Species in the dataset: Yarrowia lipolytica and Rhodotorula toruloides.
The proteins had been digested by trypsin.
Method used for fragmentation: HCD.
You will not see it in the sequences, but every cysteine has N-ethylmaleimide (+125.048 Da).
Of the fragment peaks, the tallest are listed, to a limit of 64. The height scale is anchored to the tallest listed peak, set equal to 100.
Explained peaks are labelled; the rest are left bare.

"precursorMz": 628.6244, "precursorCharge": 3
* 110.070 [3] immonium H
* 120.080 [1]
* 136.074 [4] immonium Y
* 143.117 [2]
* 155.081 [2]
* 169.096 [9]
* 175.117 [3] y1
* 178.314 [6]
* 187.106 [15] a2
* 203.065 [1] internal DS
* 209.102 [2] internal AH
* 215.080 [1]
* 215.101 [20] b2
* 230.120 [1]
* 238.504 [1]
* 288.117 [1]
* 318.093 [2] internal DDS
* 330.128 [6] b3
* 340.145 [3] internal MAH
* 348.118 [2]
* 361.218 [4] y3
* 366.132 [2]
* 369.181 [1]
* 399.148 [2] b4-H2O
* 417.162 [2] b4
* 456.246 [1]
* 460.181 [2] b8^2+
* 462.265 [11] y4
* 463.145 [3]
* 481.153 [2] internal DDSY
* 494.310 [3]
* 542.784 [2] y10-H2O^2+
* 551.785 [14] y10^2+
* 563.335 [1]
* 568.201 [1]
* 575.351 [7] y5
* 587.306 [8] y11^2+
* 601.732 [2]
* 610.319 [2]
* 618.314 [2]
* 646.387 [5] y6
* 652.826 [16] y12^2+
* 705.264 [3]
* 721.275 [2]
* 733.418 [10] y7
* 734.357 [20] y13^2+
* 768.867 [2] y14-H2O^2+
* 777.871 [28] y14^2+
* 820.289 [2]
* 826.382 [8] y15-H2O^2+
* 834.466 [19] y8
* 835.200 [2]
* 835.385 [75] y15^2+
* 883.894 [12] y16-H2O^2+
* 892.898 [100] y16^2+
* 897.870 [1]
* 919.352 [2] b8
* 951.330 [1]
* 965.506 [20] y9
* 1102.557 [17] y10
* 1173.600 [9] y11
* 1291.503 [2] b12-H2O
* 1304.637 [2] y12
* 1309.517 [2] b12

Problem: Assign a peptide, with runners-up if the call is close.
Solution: VDDSYMAHMTSALTSVR
Match probability: 99%